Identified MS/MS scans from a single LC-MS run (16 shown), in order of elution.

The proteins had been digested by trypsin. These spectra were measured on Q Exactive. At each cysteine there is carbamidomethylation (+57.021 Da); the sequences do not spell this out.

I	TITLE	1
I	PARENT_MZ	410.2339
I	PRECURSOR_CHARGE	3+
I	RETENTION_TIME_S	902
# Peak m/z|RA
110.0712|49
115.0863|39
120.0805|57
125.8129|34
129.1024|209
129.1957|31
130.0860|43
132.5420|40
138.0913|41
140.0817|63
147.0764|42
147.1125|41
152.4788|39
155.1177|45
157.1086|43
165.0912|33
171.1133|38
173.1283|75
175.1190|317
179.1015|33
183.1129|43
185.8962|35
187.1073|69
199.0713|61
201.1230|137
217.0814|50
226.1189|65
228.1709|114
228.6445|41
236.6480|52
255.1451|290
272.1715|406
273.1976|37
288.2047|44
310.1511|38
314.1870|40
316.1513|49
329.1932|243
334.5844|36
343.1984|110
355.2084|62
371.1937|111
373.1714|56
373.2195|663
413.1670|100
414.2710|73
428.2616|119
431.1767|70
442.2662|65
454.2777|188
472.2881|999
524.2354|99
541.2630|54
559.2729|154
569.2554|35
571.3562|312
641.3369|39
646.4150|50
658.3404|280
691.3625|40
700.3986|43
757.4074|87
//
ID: VKDVSEVVTPR (prob. 98%)
Calculated mass: 1227.6823 Da
Precursor mass error: -2.0 ppm
Matched intensity: 67%
Observed mass: 1227.680 Da
Peak assignments:
y1-H2O: 157.1086
internal-VT-CO: 173.1283
y1: 175.1190
internal-VT-H2O: 183.1129
internal-VS: 187.1073
internal-SE-H2O: 199.0713
internal-VT: 201.1230
internal-SE: 217.0814
b2: 228.1709
y4++: 236.6480
y2-NH3: 255.1451
y2: 272.1715
internal-VSE: 316.1513
b3: 343.1984
y3-H2O: 355.2084
y3: 373.2195
a4: 414.2710
internal-DVSE: 431.1767
b4: 442.2662
y4-H2O: 454.2777
y4: 472.2881
y5: 571.3562
b6: 658.3404
y6: 700.3986
b7: 757.4074

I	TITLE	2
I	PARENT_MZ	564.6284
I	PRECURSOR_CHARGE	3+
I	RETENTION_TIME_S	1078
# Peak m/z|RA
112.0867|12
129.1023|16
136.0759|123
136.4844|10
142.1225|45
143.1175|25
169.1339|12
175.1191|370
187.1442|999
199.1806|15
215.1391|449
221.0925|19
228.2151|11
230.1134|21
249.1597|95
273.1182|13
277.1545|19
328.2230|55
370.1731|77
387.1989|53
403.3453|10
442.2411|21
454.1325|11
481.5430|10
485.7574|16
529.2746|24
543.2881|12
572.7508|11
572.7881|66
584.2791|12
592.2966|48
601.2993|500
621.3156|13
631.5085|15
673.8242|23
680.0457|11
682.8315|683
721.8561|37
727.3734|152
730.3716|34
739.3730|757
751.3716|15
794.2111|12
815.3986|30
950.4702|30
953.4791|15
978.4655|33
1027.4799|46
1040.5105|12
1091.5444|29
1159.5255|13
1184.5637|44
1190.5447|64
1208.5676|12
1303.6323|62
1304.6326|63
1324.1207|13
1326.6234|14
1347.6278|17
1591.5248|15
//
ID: TIIYGSSSRPSGVPDR (prob. 99%)
Calculated mass: 1690.8638 Da
Precursor mass error: -0.3 ppm
Matched intensity: 86%
Observed mass: 1690.863 Da
Peak assignments:
imm. R-NH3: 112.0867
imm. Y: 136.0759
y1: 175.1191
a2: 187.1442
b2: 215.1391
internal-YG: 221.0925
internal-IY-CO: 249.1597
y2-NH3: 273.1182
internal-IY: 277.1545
b3: 328.2230
y3-NH3: 370.1731
y3: 387.1989
y8++: 442.2411
y9++: 485.7574
y10++: 529.2746
y5: 543.2881
y11++: 572.7881
y12-H2O++: 592.2966
y12++: 601.2993
y13-H2O++: 673.8242
y13++: 682.8315
y7: 727.3734
y14-H2O++: 730.3716
y14++: 739.3730
y9-NH3: 953.4791
y10-NH3: 1040.5105
y12-NH3: 1184.5637
y13-NH3: 1347.6278

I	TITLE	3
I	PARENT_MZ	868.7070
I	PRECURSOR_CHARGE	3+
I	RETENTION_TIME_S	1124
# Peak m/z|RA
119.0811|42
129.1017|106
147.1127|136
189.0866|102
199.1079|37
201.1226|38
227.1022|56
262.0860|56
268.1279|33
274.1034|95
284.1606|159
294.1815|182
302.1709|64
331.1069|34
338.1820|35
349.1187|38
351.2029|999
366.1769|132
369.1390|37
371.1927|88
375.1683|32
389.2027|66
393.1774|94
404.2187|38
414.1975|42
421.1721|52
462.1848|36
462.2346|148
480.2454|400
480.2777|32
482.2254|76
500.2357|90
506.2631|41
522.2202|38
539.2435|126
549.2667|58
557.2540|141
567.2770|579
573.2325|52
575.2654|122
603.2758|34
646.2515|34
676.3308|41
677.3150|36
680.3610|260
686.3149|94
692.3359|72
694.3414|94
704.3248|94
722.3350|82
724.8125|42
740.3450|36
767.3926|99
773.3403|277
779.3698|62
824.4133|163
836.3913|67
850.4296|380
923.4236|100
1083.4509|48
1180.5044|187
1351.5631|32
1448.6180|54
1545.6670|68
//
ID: TCSAPEPSTQPPGNPCSGSPYEQR (prob. 99%)
Calculated mass: 2603.1017 Da
Precursor mass error: -1.0 ppm
Matched intensity: 16%
Observed mass: 2603.099 Da
Peak assignments:
b2: 262.0860
b3-H2O: 331.1069
b3: 349.1187
b6: 646.2515
y5: 692.3359
y13++: 724.8125
y14++: 773.3403
y6: 779.3698
y7: 836.3913
y8: 923.4236
y9: 1083.4509
y10: 1180.5044
y12: 1351.5631
y13: 1448.6180
y14: 1545.6670

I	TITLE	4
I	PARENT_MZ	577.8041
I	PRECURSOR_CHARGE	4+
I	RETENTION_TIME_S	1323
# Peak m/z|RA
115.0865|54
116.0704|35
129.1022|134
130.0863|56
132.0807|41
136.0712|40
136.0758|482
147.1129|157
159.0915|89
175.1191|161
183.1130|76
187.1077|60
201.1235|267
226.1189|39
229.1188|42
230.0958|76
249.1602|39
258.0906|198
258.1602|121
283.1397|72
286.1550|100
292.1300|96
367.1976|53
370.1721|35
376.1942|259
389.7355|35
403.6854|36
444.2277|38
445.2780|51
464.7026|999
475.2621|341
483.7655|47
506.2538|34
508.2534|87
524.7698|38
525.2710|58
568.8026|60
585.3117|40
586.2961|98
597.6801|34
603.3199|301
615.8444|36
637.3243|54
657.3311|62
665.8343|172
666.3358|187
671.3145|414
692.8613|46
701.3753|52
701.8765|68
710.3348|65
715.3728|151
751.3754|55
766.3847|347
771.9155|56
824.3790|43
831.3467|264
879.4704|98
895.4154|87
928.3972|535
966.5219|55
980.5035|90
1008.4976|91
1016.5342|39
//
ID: WVQHKPGQSPQGVIYQVSNR (prob. 99%)
Calculated mass: 2307.1872 Da
Precursor mass error: +0.0 ppm
Matched intensity: 41%
Observed mass: 2307.187 Da
Peak assignments:
imm. Y: 136.0758
imm. W: 159.0915
y1: 175.1191
a2: 258.1602
internal-PGQ: 283.1397
b2: 286.1550
internal-PGQS: 370.1721
y3: 376.1942
b12+++: 444.2277
y4: 475.2621
b9++: 524.7698
y5-H2O: 585.3117
y5-NH3: 586.2961
y5: 603.3199
b11++: 637.3243
b12-NH3++: 657.3311
b12++: 665.8343
b12++ isotope: 666.3358
b13++: 715.3728
y6: 766.3847
b14++: 771.9155
y7: 879.4704

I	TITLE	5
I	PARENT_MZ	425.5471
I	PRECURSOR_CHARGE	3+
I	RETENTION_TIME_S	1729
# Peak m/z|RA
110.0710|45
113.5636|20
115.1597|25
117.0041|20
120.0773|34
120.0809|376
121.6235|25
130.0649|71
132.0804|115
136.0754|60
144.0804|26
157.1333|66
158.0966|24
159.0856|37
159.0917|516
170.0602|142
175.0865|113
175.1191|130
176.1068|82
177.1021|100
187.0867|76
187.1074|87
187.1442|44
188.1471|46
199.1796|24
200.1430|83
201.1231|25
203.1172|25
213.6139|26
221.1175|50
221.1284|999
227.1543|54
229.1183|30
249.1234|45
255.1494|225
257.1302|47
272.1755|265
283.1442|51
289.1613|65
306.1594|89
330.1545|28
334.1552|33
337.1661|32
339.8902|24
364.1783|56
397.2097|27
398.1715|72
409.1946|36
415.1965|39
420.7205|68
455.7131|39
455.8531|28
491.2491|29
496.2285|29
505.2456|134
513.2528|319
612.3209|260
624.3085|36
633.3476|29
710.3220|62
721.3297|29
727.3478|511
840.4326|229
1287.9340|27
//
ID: TFWLDVSHNR (prob. 99%)
Calculated mass: 1273.6204 Da
Precursor mass error: -0.7 ppm
Matched intensity: 65%
Observed mass: 1273.619 Da
Peak assignments:
imm. H: 110.0710
imm. F: 120.0809
imm. W: 159.0917
y1: 175.1191
internal-VS: 187.1074
internal-LD-CO: 201.1231
y3++: 213.6139
a2: 221.1284
internal-LD: 229.1183
b2: 249.1234
y4++: 257.1302
y2: 289.1613
internal-FW-CO: 306.1594
internal-FW: 334.1552
y6++: 364.1783
y3-NH3: 409.1946
internal-WLD: 415.1965
y7++: 420.7205
y4-NH3: 496.2285
y8-NH3++: 505.2456
y4: 513.2528
y5: 612.3209
y6-NH3: 710.3220
y6: 727.3478
y7: 840.4326

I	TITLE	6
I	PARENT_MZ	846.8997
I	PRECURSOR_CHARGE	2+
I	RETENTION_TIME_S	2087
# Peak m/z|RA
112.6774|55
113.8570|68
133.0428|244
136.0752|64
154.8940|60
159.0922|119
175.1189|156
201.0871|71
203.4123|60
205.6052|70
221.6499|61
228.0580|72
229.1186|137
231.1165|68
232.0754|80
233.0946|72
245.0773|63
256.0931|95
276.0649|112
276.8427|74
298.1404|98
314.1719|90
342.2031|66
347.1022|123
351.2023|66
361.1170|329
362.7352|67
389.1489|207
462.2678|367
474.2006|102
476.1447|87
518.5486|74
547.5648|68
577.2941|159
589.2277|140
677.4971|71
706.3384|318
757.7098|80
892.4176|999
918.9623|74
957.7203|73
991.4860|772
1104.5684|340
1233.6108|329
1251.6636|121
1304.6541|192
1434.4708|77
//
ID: LDCAELVWEDSVTR (prob. 99%)
Calculated mass: 1691.7825 Da
Precursor mass error: +1.4 ppm
Matched intensity: 77%
Observed mass: 1691.785 Da
Peak assignments:
imm. C(cam): 133.0428
imm. W: 159.0922
y1: 175.1189
internal-AE: 201.0871
b2: 229.1186
internal-CA: 232.0754
internal-ED: 245.0773
internal-DC: 276.0649
internal-AEL: 314.1719
internal-ELV: 342.2031
internal-DCA: 347.1022
internal-CAE: 361.1170
b3: 389.1489
y4: 462.2678
internal-CAEL: 474.2006
internal-DCAE: 476.1447
y5: 577.2941
b5: 589.2277
y6: 706.3384
y7: 892.4176
y8: 991.4860
y9: 1104.5684
y10: 1233.6108
y11: 1304.6541

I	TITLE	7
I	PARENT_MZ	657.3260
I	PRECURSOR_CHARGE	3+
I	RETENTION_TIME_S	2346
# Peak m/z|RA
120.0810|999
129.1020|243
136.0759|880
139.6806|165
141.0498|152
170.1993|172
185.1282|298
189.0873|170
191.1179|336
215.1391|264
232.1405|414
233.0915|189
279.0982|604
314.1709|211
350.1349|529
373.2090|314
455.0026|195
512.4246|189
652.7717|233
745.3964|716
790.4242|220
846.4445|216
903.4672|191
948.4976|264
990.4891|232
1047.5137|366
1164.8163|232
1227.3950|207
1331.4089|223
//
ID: YDALEIFAGSGTSGQQLGR (prob. 90%)
Calculated mass: 1968.9541 Da
Precursor mass error: +1.0 ppm
Matched intensity: 62%
Observed mass: 1968.956 Da
Peak assignments:
imm. F: 120.0810
imm. Y: 136.0759
internal-AL: 185.1282
internal-TS: 189.0873
y2: 232.1405
b2: 279.0982
internal-ALE: 314.1709
b3: 350.1349
y7: 745.3964
y8: 846.4445
y9: 903.4672
y10: 990.4891
y11: 1047.5137

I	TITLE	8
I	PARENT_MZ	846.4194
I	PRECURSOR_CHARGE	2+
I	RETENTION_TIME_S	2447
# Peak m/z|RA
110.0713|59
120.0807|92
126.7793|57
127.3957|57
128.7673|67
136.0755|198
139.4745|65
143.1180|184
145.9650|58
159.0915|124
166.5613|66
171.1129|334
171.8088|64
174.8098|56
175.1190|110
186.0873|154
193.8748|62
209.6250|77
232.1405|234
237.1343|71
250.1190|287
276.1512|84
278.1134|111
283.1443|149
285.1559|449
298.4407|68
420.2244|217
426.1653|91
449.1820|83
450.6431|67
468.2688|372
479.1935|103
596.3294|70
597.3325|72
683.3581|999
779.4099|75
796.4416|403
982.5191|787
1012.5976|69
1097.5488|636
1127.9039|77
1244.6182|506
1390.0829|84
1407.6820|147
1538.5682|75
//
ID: VANYFDWISQHVGR (prob. 99%)
Calculated mass: 1690.8216 Da
Precursor mass error: +1.6 ppm
Matched intensity: 80%
Observed mass: 1690.824 Da
Peak assignments:
imm. H: 110.0713
imm. F: 120.0807
imm. Y: 136.0755
a2: 143.1180
imm. W: 159.0915
b2: 171.1129
y1: 175.1190
internal-AN: 186.0873
y2: 232.1405
internal-HV: 237.1343
internal-NY-CO: 250.1190
internal-NY: 278.1134
b3: 285.1559
internal-YFD: 426.1653
internal-FDW: 449.1820
y4: 468.2688
y5: 596.3294
y6: 683.3581
y7-NH3: 779.4099
y7: 796.4416
y8: 982.5191
y9: 1097.5488
y10: 1244.6182
y11: 1407.6820

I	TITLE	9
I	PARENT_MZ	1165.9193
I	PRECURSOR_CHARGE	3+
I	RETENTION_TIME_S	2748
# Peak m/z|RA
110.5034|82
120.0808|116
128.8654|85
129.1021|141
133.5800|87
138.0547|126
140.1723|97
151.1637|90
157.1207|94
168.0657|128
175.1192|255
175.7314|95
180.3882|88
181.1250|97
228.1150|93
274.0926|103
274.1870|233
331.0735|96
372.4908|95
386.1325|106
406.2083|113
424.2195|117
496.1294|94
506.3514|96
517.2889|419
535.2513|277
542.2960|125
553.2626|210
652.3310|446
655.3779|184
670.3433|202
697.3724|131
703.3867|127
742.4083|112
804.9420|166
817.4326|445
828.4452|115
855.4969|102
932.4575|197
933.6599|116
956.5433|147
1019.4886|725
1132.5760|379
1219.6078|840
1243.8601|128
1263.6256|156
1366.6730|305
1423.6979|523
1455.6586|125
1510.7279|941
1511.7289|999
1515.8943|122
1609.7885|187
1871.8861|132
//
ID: ESGPSLVKPSQTLSLTCTVSGFSLSDNSVGWVR (prob. 90%)
Calculated mass: 3494.7351 Da
Precursor mass error: +0.3 ppm
Matched intensity: 65%
Observed mass: 3494.736 Da
Peak assignments:
imm. F: 120.0808
y1: 175.1192
y2: 274.1870
y4: 517.2889
b6-H2O: 553.2626
b7-H2O: 652.3310
b7: 670.3433
b14-H2O++: 697.3724
y6: 703.3867
y7: 817.4326
y8: 932.4575
y9: 1019.4886
y10: 1132.5760
y11: 1219.6078
y12: 1366.6730
y13: 1423.6979
y14: 1510.7279
y14 isotope: 1511.7289
y15: 1609.7885

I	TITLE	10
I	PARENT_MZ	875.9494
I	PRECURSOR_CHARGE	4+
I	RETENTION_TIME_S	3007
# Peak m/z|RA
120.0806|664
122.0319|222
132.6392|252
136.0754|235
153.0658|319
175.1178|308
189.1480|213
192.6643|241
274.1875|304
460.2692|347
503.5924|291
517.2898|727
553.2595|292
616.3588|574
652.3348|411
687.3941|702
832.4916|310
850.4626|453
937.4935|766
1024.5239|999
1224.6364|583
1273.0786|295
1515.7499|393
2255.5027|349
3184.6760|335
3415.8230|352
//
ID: ESGPSLVKPSQTLSLTCTVSGFSLSSYAVGWVR (prob. 90%)
Calculated mass: 3499.7657 Da
Precursor mass error: +0.8 ppm
Matched intensity: 71%
Observed mass: 3499.768 Da
Peak assignments:
imm. F: 120.0806
imm. Y: 136.0754
y1: 175.1178
y2: 274.1875
y3: 460.2692
y4: 517.2898
b6-H2O: 553.2595
y5: 616.3588
b7-H2O: 652.3348
y6: 687.3941
y7: 850.4626
y8: 937.4935
y9: 1024.5239
y11: 1224.6364
y14: 1515.7499

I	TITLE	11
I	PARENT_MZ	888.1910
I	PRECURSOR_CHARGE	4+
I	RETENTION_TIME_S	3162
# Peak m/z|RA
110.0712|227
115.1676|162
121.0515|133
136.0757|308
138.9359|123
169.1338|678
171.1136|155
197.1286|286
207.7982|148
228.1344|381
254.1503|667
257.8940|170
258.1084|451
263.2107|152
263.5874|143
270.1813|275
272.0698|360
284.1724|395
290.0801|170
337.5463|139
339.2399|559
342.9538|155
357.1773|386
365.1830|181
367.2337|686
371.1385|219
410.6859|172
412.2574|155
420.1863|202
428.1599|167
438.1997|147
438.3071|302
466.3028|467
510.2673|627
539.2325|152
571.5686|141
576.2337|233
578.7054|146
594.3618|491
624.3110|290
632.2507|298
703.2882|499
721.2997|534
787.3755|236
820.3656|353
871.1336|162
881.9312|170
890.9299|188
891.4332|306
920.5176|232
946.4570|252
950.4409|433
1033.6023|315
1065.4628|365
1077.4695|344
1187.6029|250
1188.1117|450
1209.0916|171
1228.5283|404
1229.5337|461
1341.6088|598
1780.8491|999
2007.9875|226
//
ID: ECVGFGAVQEVPVGLVQPASAILYDYYNPEHK (prob. 90%)
Calculated mass: 3548.7286 Da
Precursor mass error: +1.8 ppm
Matched intensity: 77%
Observed mass: 3548.735 Da
Peak assignments:
imm. H: 110.0712
imm. Y: 136.0757
internal-VP-CO: 169.1338
internal-AV: 171.1136
internal-VP: 197.1286
internal-VQ: 228.1344
internal-PVG: 254.1503
internal-QE: 258.1084
internal-VGL: 270.1813
b2-H2O: 272.0698
y2: 284.1724
b2: 290.0801
internal-VQE: 357.1773
internal-PVGL: 367.2337
b3-H2O: 371.1385
b4-H2O: 428.1599
internal-PVGLV: 466.3028
y4: 510.2673
internal-PVGLVQ: 594.3618
y5: 624.3110
b6-H2O: 632.2507
b7-H2O: 703.2882
b7: 721.2997
y6: 787.3755
b8: 820.3656
y15-H2O++: 881.9312
y15++: 890.9299
y15++ isotope: 891.4332
y16-NH3++: 946.4570
y7: 950.4409
y8: 1065.4628
b10: 1077.4695
y21++: 1187.6029
y21++ isotope: 1188.1117
y9: 1228.5283
y9 isotope: 1229.5337
y10: 1341.6088
y15: 1780.8491
y17: 2007.9875

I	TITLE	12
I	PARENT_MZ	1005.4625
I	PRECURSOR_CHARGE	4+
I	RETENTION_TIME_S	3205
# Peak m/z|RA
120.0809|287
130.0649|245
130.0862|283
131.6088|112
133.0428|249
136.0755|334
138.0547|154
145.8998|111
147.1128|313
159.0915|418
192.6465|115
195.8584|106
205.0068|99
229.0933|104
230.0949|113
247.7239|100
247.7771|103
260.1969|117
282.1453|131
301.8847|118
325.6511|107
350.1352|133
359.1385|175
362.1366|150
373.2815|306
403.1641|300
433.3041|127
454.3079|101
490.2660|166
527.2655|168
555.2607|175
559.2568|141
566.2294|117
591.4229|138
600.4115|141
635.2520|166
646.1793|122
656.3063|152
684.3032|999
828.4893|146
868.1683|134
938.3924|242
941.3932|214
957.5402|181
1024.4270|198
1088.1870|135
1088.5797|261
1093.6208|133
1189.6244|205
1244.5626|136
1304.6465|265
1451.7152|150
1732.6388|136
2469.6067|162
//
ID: ESYCLEGVWTTPPSCLEPCTLSFDTMENNNLLLK (prob. 90%)
Calculated mass: 4017.8145 Da
Precursor mass error: +1.6 ppm
Matched intensity: 63%
Observed mass: 4017.821 Da
Peak assignments:
imm. F: 120.0809
y1-NH3: 130.0862
imm. C(cam): 133.0428
imm. Y: 136.0755
y1: 147.1128
imm. W: 159.0915
y2: 260.1969
internal-PPS: 282.1453
internal-SFD: 350.1352
internal-PCT: 359.1385
b3-H2O: 362.1366
y3: 373.2815
internal-CLE: 403.1641
internal-PPSCL: 555.2607
internal-PCTLS: 559.2568
internal-YCLE: 566.2294
y5: 600.4115
b5-H2O: 635.2520
internal-PPSCLE: 684.3032
y7: 828.4893
b8: 938.3924
y8: 957.5402
y9: 1088.5797
y10: 1189.6244
y11: 1304.6465
y12: 1451.7152

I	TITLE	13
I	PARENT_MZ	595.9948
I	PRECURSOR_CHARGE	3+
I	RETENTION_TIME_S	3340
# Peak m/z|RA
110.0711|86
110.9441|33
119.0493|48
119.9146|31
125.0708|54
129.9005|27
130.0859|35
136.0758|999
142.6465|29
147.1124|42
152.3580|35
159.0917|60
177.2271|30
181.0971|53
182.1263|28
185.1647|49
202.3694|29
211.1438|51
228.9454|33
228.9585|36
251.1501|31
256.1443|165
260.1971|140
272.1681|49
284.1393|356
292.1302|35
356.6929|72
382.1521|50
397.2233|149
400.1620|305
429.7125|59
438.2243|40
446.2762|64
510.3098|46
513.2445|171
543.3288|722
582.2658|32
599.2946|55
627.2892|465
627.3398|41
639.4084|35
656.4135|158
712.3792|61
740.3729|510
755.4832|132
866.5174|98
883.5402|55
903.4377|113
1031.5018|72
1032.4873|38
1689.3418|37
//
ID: DFHINLYQVLPWLK (prob. 99%)
Calculated mass: 1784.9614 Da
Precursor mass error: +0.7 ppm
Matched intensity: 86%
Observed mass: 1784.963 Da
Peak assignments:
imm. H: 110.0711
y1-NH3: 130.0859
imm. Y: 136.0758
y1: 147.1124
imm. W: 159.0917
internal-LP: 211.1438
internal-HI: 251.1501
internal-PW-CO: 256.1443
y2: 260.1971
y4++: 272.1681
internal-PW: 284.1393
internal-YQ: 292.1302
b3-H2O: 382.1521
internal-LPW: 397.2233
b3: 400.1620
y3: 446.2762
internal-LPWL: 510.3098
b4: 513.2445
y4: 543.3288
a5: 599.2946
b5: 627.2892
y5: 656.4135
a6: 712.3792
b6: 740.3729
y6: 755.4832
y7-NH3: 866.5174
y7: 883.5402
b7: 903.4377
b8: 1031.5018

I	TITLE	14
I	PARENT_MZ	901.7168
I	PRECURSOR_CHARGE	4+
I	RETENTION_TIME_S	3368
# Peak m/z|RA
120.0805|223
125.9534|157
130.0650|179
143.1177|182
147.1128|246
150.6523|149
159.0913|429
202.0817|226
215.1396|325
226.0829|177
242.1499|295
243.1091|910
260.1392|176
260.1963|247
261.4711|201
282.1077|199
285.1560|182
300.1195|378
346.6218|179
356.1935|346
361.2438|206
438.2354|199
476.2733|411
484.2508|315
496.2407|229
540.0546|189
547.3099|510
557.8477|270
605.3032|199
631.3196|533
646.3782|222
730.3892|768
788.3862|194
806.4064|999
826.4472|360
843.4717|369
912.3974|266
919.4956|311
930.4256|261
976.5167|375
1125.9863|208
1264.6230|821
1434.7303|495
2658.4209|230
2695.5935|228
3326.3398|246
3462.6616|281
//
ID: NQLQFVLPDSLTTWEIQGVGISNSGICVADTLK (prob. 99%)
Calculated mass: 3602.8290 Da
Precursor mass error: +2.5 ppm
Matched intensity: 72%
Observed mass: 3602.838 Da
Peak assignments:
imm. F: 120.0805
y1: 147.1128
imm. W: 159.0913
internal-SN: 202.0817
internal-LT: 215.1396
b2-NH3: 226.0829
internal-QL: 242.1499
b2: 243.1091
y2: 260.1963
internal-PDS-H2O: 282.1077
internal-QGV: 285.1560
internal-PDS: 300.1195
b3: 356.1935
y3: 361.2438
y4: 476.2733
b4: 484.2508
y5: 547.3099
b5: 631.3196
y6: 646.3782
b6: 730.3892
y7: 806.4064
b7-NH3: 826.4472
b7: 843.4717
y8: 919.4956
y9: 976.5167
y12: 1264.6230
y14: 1434.7303

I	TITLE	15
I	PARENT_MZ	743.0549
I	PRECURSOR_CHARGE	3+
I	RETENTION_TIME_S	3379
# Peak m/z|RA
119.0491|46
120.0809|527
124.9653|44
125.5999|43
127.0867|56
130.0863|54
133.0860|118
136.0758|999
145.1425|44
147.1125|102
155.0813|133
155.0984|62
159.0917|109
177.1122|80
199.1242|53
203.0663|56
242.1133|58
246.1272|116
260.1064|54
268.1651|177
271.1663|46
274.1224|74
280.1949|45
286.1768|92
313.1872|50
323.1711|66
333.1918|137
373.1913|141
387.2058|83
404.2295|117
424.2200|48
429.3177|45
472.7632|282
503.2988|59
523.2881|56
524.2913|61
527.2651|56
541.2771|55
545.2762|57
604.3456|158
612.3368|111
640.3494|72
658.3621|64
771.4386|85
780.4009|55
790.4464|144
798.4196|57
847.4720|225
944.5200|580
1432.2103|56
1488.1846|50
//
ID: ATLVCLISDFYPGSVTVAWK (prob. 99%)
Calculated mass: 2226.1395 Da
Precursor mass error: +1.5 ppm
Matched intensity: 78%
Observed mass: 2226.143 Da
Peak assignments:
imm. F: 120.0809
y1-NH3: 130.0863
imm. Y: 136.0758
y1: 147.1125
b2-H2O: 155.0813
imm. W: 159.0917
internal-SD: 203.0663
internal-PGS: 242.1133
internal-CL-CO: 246.1272
internal-VC: 260.1064
b3-H2O: 268.1651
internal-CL: 274.1224
b3: 286.1768
y2: 333.1918
internal-LVC: 373.1913
y3-NH3: 387.2058
y3: 404.2295
y9++: 472.7632
y4: 503.2988
b5-H2O: 527.2651
b5: 545.2762
y5: 604.3456
b6-H2O: 640.3494
b6: 658.3621
b7: 771.4386
y7: 790.4464
y8: 847.4720
y9: 944.5200

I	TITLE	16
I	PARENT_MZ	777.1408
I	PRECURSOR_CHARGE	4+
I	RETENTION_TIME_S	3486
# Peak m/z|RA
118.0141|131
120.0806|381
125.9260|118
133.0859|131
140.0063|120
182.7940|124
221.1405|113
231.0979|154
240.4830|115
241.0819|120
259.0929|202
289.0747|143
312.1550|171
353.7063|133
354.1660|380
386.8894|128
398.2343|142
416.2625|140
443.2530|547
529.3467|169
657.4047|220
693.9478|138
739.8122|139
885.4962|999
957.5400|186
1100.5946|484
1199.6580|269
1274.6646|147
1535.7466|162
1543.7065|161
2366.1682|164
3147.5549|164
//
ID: EELATFDPVDNIVFNMAVGSAPMQLQLR (prob. 90%)
Calculated mass: 3104.5311 Da
Precursor mass error: +1.0 ppm
Matched intensity: 61%
Observed mass: 3104.534 Da
Peak assignments:
imm. F: 120.0806
a2: 231.0979
b2-H2O: 241.0819
b2: 259.0929
internal-DPV: 312.1550
b3-H2O: 354.1660
y3: 416.2625
y7++: 443.2530
y4: 529.3467
y5: 657.4047
y7: 885.4962
y10: 1100.5946
y11: 1199.6580